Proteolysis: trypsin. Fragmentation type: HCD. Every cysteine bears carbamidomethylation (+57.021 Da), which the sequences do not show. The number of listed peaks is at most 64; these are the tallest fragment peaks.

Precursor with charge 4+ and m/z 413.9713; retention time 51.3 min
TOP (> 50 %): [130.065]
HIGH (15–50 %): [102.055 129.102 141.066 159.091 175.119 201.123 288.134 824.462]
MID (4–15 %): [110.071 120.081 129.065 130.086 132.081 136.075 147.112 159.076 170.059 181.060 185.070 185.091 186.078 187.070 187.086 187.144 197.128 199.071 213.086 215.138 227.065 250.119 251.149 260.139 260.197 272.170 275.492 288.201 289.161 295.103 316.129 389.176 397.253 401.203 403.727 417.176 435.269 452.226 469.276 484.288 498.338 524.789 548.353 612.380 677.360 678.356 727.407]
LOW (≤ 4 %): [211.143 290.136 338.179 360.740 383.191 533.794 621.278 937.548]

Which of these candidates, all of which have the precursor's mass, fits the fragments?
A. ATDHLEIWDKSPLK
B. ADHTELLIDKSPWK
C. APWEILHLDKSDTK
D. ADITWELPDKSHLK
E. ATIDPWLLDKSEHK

D
How many b and y ions match? 2 for A, 2 for B, 1 for C, 14 for D and 2 for E.

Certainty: near certain, 99%
Assignments:
147.112 y1
260.197 y2
397.253 y3
484.288 y4
612.380 y5
727.407 y6
824.462 y7
275.492 y7^3+
937.548 y8
469.276 y8^2+
533.794 y9^2+
677.360 y11^2+
187.070 b2
401.203 b4
129.102 y1-H2O
130.086 y1-NH3
403.727 y7-H2O^2+
524.789 y9-H2O^2+
383.191 b4-H2O
159.076 a2
338.179 internal SHL
417.176 internal TWE
678.356 internal PDKSHL
102.055 E immonium
110.071 H immonium
159.091 W immonium